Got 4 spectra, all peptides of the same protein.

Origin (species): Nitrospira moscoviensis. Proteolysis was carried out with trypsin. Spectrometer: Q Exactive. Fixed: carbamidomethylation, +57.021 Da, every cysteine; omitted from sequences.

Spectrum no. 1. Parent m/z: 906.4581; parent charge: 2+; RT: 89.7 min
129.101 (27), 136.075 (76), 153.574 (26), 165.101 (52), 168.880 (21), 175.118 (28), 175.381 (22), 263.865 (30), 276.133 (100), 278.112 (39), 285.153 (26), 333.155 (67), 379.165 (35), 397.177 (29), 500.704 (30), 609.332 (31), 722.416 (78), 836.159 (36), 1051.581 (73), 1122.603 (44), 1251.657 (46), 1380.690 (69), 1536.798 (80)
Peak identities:
175.118	y1 +R
609.332	y5
722.416	y6 +L
1051.581	y9 +TLD
1122.603	y10 +A
1251.657	y11 +E
1380.690	y12 +E
1536.798	y14 +GV
276.133	b2 +FQ
333.155	b3 +G
285.153	int(QGV)
136.075	Y immonium
Matches: {"FQGVEEATLDLYTAVR": "high, 99%"}

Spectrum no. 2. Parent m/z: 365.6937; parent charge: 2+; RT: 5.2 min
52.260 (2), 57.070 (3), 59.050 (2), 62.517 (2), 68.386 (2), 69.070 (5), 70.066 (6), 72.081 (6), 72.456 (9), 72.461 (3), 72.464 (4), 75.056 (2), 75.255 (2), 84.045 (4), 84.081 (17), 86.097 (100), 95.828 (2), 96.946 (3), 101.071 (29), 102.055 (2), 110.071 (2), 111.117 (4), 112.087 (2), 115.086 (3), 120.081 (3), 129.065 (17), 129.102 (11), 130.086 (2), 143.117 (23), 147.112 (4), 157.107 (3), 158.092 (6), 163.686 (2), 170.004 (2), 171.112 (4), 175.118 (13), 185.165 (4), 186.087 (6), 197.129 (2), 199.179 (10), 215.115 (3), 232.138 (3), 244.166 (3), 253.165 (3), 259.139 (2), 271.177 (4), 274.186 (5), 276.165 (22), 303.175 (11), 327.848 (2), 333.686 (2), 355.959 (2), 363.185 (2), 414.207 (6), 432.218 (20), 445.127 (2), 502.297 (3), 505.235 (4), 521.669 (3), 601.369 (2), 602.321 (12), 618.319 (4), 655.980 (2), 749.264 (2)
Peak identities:
175.118	y1 +R
232.138	y2 +G
303.175	y3 +A
432.218	y4 +E
602.321	y6 +GI
129.065	b2 +GA
186.087	b3 +G
157.107	y1-H2O
215.115	y2-NH3
414.207	y4-H2O
101.071	a2
158.092	a3
143.117	int(GI-CO)
171.112	int(GI)
84.045	E-H2O immonium
86.097	L/I immonium
102.055	E immonium
112.087	R-NH3 immonium
Matches: {"GAGIEAGR": "high, 99%"}

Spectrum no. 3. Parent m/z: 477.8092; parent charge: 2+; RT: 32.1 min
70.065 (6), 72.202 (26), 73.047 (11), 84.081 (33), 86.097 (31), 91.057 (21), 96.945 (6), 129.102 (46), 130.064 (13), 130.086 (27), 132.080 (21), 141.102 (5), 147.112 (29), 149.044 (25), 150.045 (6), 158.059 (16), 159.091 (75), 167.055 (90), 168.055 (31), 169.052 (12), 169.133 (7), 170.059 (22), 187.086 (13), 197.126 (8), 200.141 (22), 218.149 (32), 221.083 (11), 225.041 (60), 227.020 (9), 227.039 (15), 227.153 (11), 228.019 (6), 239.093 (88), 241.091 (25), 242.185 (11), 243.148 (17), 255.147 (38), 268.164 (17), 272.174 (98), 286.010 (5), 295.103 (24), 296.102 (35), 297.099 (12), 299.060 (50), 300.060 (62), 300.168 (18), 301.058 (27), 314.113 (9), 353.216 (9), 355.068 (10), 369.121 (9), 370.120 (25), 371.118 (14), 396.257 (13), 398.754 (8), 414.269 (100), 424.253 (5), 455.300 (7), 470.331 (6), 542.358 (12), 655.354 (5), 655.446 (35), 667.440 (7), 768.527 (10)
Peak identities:
147.112	y1 +K
218.149	y2 +A
414.269	y4 +PV
542.358	y5 +K
655.446	y6 +L
768.527	y7 +I
300.168	b2 +WI
129.102	y1-H2O
130.086	y1-NH3
396.257	y4-H2O
272.174	a2
268.164	int(PVA)
70.065	P immonium
84.081	K-NH3 immonium
86.097	L/I immonium
159.091	W immonium
Matches: {"WILKPVAK": "high, 99%"}

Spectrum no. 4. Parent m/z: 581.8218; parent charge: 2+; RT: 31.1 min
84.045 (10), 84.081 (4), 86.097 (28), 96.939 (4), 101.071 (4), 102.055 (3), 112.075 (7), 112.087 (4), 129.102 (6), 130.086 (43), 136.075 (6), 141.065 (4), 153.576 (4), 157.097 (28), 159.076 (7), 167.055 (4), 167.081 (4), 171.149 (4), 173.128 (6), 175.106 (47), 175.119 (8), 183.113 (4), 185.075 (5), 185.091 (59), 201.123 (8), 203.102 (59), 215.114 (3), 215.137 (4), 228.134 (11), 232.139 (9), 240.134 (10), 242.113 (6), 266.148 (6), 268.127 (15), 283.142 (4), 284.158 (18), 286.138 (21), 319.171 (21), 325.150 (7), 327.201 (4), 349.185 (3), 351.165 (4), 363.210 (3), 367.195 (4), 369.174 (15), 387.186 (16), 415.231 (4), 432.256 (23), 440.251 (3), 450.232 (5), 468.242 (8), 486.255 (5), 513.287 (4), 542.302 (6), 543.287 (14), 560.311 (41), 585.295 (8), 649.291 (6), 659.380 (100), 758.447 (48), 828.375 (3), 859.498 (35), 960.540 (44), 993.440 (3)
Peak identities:
175.119	y1 +R
232.139	y2 +G
319.171	y3 +S
432.256	y4 +L
560.311	y5 +Q
659.380	y6 +V
758.447	y7 +V
859.498	y8 +T
960.540	y9 +T
203.102	b2 +TT
215.114	y2-NH3
415.231	y4-NH3
542.302	y5-H2O
543.287	y5-NH3
185.091	b2-H2O
286.138	b3-H2O
387.186	b4-H2O
486.255	b5-H2O
175.106	a2
173.128	int(TV-CO)
183.113	int(TV-H2O)
201.123	int(TV)
228.134	int(VQ)
327.201	int(VVQ)
84.045	Q-NH3 immonium
86.097	L/I immonium
101.071	Q immonium
112.087	R-NH3 immonium
Matches: {"TTTTVVQLSGR": "high, 99%"}

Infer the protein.
Putative VacJ-like lipoprotein (NITMOv2_4549, A0A0K2GJ00).

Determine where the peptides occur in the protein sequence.
WILKPVAK (103-110), GAGIEAGR (148-155), TTTTVVQLSGR (246-256), FQGVEEATLDLYTAVR (271-286).

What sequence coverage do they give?
The peptides include 43 of the 299 residues of the protein (14%).